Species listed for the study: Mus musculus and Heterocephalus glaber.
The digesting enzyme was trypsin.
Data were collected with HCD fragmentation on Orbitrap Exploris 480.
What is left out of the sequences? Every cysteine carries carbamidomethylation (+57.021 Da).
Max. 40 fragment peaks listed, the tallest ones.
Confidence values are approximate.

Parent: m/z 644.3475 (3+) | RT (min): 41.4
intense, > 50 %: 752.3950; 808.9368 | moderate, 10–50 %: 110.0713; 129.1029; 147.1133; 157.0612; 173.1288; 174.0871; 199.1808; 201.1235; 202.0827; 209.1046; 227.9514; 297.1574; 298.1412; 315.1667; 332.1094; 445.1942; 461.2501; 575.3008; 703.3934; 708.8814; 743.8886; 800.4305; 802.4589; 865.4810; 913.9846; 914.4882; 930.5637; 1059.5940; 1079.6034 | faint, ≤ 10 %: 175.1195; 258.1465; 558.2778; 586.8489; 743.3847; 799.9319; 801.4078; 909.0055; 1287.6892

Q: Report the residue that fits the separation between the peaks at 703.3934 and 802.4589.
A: For a gap of 99.0655, the match is valine (V), with residue mass 99.0684.

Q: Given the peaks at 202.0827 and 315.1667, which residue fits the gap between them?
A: The observed gap, 113.0840, agrees with the residue mass of leucine or isoleucine (L/I), 113.0841.

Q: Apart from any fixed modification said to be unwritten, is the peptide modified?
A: The answer is no.

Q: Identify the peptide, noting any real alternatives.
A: NSLLSEDLEKVKNWQK
Estimated confidence: secure
Next best: none

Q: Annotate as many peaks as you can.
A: y(1) = 147.1133, y(3) = 461.2501, y(4) = 575.3008, y(5) = 703.3934, y(6) = 802.4589, y(7) = 930.5637, y(8) = 1059.5940, y(9)^2 = 586.8489, y(10) = 1287.6892, y(11)^2 = 708.8814, y(12)^2 = 752.3950, y(13)^2 = 808.9368, y(14)^2 = 865.4810, y(15)^2 = 909.0055, b(2) = 202.0827, b(3) = 315.1667, y(1)-H2O = 129.1029, y(2)-NH3 = 258.1465, y(4)-NH3 = 558.2778, y(12)-H2O^2 = 743.3847, y(12)-NH3^2 = 743.8886, y(13)-H2O^2 = 799.9319, y(13)-NH3^2 = 800.4305, b(3)-H2O = 297.1574, b(3)-NH3 = 298.1412, a(2) = 174.0871, internal SL-CO = 173.1288, internal SL = 201.1235, internal SED = 332.1094, internal LSED = 445.1942

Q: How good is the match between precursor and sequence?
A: Calc. m/z 644.3459, error +2.4 ppm.

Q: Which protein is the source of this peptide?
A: Protein kinase C and casein kinase substrate in neurons protein 1 (Pacsin1, A0AAX6P9P7, Heterocephalus glaber), residues 103 to 118; number of other genes with the same peptide: 1.